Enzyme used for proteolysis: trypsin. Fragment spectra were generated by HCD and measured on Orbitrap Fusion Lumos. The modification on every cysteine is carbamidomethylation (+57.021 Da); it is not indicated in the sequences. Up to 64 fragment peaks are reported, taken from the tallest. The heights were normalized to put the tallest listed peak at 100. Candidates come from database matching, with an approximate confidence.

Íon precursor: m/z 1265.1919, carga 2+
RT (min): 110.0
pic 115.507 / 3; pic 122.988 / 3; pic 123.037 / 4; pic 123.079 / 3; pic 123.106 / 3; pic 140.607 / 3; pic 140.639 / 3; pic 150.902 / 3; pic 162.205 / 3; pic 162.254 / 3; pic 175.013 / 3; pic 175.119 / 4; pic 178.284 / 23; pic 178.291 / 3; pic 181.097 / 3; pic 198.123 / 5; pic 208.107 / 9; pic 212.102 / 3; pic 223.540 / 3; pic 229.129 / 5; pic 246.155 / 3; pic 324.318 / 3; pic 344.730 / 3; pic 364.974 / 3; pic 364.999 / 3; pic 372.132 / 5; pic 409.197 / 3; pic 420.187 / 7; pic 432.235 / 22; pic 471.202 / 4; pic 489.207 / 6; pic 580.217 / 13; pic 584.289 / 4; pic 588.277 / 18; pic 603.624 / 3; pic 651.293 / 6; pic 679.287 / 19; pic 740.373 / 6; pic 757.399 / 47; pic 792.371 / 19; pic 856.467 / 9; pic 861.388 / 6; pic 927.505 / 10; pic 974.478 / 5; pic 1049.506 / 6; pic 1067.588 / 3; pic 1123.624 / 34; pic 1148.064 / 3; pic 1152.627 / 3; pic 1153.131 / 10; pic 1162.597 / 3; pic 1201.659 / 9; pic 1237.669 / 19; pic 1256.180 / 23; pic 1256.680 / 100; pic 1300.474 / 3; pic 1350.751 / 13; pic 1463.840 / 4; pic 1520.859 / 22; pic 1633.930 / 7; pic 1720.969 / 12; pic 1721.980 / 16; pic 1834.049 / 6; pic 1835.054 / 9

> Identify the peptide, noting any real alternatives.
QPPGGCVLSLGLLNPVAVPLDWAR [99%]

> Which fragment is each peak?
y_1 175.119
y_2 246.155
y_3 432.235
y_6 757.399
y_7 856.467
y_8 927.505
y_10 1123.624
y_11 1237.669
y_12 1350.751
y_13 1463.840
y_14 1520.859
y_15 1633.930
y_16 1720.969
y_17 1834.049
y_22++ 1152.627
y_2-NH3 229.129
y_6-NH3 740.373
b_2-H2O 208.107
b_5-NH3 420.187
b_6-NH3 580.217
b_7-NH3 679.287
b_8-NH3 792.371
b_11-NH3 1049.506
b_12-NH3 1162.597
a_2 198.123
prec-H2O++ 1256.180
prec-NH3++ 1256.680
int NP 212.102
int PGGC 372.132
int PGGCV 471.202
int PGGCVL 584.289
y_16 iso1 1721.980
y_17 iso1 1835.054

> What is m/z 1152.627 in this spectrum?
The peak at m/z 1152.627 is the ion y_22++, which here means the last 22 residues (PGGCVLSLGLLNPVAVPLDWAR), charge 2+.

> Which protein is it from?
Neurogenic locus notch homolog protein 3 (NOTCH3, Q9UM47), residues 2151 to 2174.

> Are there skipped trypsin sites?
None were missed.

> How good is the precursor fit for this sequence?
The expected m/z is 1265.1860, making the error +4.7 ppm.